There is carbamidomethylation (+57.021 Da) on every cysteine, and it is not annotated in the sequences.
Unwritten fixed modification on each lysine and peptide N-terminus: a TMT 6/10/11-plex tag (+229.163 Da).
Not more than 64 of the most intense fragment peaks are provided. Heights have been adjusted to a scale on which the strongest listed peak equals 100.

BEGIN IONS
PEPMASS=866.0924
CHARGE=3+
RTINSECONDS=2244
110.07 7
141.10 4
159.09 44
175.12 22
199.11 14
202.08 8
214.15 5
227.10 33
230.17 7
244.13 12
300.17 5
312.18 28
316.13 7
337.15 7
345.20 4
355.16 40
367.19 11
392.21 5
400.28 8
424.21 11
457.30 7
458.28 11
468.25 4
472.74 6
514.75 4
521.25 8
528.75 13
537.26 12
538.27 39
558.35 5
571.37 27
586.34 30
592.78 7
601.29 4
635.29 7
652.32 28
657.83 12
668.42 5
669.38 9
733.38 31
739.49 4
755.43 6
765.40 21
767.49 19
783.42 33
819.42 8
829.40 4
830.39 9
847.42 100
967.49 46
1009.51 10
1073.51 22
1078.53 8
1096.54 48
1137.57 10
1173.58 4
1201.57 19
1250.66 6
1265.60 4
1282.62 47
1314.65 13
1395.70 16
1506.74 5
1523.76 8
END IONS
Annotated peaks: 175.12 = y1 | 312.18 = y2 | 538.27 = y4 | 652.32 = y5 | 765.40 = y6 | 967.49 = y8 | 1096.54 = y9 | 1282.62 = y10 | 1395.70 = y11 | 1523.76 = y12 | 400.28 = b2 | 457.30 = b3 | 586.34 = b4 | 733.38 = b5 | 847.42 = b6 | 1073.51 = b8 | 1201.57 = b9 | 1314.65 = b10 | 521.25 = y4-NH3 | 635.29 = y5-NH3 | 1078.53 = y9-H2O | 1265.60 = y10-NH3 | 1506.74 = y12-NH3 | 669.38 = b5-CH4SO | 783.42 = b6-CH4SO | 829.40 = b6-H2O | 830.39 = b6-NH3 | 1009.51 = b8-CH4SO | 1137.57 = b9-CH4SO | 1250.66 = b10-CH4SO | 558.35 = a4 | 819.42 = a6 | 1173.58 = a9 | 199.11 = int. PE-CO | 227.10 = int. PE | 300.17 = int. LW | 316.13 = int. WE | 337.15 = int. PEQ-H2O | 355.16 = int. PEQ | 468.25 = int. PEQL | 110.07 = imm H | 159.09 = imm W | 230.17 = whole tag
Leading candidate: GLGEM[+15.9949]NPEQLWETTLNPEHR
Confidence in the match: very high
PTMs: oxidation on M5 | Explained intensity: 82% | Backbone bonds with an ion: 15 of 19 | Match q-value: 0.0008 | Neutral mass: 2595.255 Da

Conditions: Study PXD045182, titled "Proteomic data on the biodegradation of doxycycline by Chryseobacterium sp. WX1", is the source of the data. Biological source: Chryseobacterium sp. P567. Sample details: strain: WX1; material: cells; time: 24 h; medium: doxycycline degradation medium. Cleavage enzyme: trypsin. Fragmentation: HCD; instrument: Orbitrap Exploris 480.